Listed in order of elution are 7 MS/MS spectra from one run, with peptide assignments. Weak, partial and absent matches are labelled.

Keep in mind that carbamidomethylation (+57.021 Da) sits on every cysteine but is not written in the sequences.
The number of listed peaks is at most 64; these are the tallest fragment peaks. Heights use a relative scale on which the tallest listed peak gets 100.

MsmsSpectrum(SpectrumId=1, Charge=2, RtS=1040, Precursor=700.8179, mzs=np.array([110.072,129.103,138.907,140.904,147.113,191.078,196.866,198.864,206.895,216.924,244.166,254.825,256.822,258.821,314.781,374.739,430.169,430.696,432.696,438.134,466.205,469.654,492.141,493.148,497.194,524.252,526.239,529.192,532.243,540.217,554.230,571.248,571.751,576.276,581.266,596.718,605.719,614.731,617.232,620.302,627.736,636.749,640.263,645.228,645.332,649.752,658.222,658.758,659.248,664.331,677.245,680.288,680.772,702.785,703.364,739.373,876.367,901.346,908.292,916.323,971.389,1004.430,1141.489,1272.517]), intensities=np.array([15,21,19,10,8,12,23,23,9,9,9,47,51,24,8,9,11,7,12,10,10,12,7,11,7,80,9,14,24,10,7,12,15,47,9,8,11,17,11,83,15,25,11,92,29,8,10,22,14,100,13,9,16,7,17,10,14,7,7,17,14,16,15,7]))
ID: unknown
Precursor neutral mass: 1399.621 Da

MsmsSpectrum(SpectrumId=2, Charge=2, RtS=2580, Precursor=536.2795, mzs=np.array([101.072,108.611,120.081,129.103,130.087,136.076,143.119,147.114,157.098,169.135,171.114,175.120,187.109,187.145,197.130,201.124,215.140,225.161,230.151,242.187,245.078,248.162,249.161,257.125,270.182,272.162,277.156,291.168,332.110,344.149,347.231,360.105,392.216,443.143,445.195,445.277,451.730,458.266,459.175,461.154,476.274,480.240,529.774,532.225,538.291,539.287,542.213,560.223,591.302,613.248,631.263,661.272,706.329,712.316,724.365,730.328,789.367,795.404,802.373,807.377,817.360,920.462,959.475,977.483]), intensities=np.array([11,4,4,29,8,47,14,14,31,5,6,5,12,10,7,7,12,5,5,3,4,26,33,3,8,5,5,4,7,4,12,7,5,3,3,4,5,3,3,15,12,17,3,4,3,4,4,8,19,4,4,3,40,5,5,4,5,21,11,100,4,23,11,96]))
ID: YLANYAAGTK - low, 55%; else something unlisted - low, 45%
Precursor neutral mass: 1070.544 Da
Interpreted peaks: 807.377 -> b8-NH3, 136.076 -> imm Y, 249.161 -> a2, 129.103 -> y1-H2O, 248.162 -> y2, 795.404 -> y8, 147.114 -> y1, 130.087 -> y1-NH3, 277.156 -> b2, 724.365 -> y7, 230.151 -> y2-H2O

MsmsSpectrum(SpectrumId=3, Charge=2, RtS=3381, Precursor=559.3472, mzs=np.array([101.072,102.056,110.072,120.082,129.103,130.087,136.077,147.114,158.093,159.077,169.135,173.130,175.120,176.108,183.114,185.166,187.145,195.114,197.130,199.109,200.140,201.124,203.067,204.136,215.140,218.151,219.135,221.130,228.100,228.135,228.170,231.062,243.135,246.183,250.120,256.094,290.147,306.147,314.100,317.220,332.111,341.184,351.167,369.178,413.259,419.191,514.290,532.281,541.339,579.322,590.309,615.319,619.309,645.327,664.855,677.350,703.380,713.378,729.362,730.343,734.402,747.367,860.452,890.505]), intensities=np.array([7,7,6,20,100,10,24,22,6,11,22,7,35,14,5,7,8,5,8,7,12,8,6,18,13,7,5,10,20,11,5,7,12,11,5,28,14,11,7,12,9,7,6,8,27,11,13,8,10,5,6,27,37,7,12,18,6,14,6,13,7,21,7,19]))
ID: no reliable match
Precursor neutral mass: 1116.680 Da

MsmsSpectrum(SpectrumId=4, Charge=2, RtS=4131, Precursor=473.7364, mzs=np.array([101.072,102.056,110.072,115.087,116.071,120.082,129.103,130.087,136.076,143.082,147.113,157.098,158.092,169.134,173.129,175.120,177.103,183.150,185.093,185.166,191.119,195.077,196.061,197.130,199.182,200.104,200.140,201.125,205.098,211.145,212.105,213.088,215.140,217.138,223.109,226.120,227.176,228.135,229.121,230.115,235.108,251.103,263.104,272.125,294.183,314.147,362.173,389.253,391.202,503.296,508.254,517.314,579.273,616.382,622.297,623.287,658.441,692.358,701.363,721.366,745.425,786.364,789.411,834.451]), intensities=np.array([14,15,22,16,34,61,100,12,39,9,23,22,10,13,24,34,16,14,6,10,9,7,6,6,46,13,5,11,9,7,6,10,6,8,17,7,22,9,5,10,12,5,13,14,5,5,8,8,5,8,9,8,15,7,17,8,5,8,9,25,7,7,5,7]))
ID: GVDFVAQNP - very low, 35%; else something unlisted - medium, 65%
Precursor neutral mass: 945.458 Da
Interpreted peaks: 129.103 -> a2, 120.082 -> imm F, 116.071 -> y1, 157.098 -> b2, 101.072 -> imm Q, 272.125 -> b3, 230.115 -> y2, 213.088 -> y2-NH3, 362.173 -> int. VDF, 212.105 -> y2-H2O, 314.147 -> int. AQN

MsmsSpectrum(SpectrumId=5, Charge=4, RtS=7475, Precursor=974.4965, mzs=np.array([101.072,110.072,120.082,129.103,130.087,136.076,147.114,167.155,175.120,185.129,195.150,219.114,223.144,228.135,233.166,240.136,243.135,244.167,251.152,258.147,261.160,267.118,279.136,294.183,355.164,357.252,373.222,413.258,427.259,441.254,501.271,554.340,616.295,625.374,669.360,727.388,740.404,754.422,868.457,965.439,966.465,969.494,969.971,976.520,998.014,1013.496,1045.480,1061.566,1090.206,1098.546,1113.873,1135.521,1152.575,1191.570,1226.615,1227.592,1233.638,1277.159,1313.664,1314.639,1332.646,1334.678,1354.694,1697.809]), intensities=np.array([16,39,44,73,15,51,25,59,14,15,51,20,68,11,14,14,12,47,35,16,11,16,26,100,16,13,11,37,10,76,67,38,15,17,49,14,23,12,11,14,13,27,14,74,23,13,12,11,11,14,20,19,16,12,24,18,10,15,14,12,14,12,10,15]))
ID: no peptide assigned
Precursor neutral mass: 3893.957 Da

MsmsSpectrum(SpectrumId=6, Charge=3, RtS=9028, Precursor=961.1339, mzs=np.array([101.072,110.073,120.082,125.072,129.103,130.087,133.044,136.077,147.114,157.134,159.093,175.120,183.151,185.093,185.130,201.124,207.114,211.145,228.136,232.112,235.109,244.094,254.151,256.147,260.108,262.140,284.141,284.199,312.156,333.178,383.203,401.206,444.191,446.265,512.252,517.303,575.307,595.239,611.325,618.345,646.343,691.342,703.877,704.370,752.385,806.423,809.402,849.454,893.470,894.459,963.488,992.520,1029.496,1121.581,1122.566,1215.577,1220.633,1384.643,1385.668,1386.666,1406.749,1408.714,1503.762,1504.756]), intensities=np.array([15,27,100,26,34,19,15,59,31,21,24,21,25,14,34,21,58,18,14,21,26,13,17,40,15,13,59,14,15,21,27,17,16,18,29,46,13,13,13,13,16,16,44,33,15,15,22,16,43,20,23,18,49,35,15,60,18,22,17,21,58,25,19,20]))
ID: CVTTLEDDSFPLPWVEVSSTTPSSVK - fairly high, 90%
Mods: only the fixed ones
Error: +2.1 ppm
Cleavages seen: 10 of 25
Precursor neutral mass: 2880.380 Da
Interpreted peaks: 120.082 -> imm F, 517.303 -> y5, 893.470 -> y9, 1121.581 -> y11, 129.103 -> y1-H2O, 147.114 -> y1, 512.252 -> int. PWVE, 159.093 -> imm W, 232.112 -> a2, 1504.756 -> y14 M+1, 130.087 -> y1-NH3, 1503.762 -> y14, 992.520 -> y10, 1220.633 -> y12, 444.191 -> b4-H2O, 806.423 -> y8, 133.044 -> a1, 752.385 -> y14 2+, 260.108 -> b2, 618.345 -> y6
Likely co-fragmented peptide: SFSDTGIWGYYAEIADK (2+), giving 235.109 -> b2, 262.140 -> y2, 333.178 -> y3, 575.307 -> y5, 595.239 -> b6, 646.343 -> y6, 809.402 -> y7, 1385.668 -> y12

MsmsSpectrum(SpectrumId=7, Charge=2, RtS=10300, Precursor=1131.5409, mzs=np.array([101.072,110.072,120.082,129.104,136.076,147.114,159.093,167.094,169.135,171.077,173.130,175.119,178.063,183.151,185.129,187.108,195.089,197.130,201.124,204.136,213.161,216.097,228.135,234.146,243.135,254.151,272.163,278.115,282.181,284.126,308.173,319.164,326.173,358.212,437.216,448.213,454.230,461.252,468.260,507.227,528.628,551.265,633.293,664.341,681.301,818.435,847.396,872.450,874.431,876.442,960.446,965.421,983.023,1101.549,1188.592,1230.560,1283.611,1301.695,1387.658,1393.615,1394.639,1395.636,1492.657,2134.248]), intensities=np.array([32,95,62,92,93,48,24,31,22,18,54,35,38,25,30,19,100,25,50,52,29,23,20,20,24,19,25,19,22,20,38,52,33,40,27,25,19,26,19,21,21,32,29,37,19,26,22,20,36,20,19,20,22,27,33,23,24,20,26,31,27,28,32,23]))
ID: not identified
Precursor neutral mass: 2261.067 Da

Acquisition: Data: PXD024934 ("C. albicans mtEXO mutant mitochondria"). This sample is of Candida albicans origin. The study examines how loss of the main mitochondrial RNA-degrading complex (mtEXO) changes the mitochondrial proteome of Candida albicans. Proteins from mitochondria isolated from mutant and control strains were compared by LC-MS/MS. Sample details: material: isolated mitochondria; extract: FASP trypsin digest. The digest was prepared with trypsin. Acquired on LTQ Orbitrap Elite with HCD.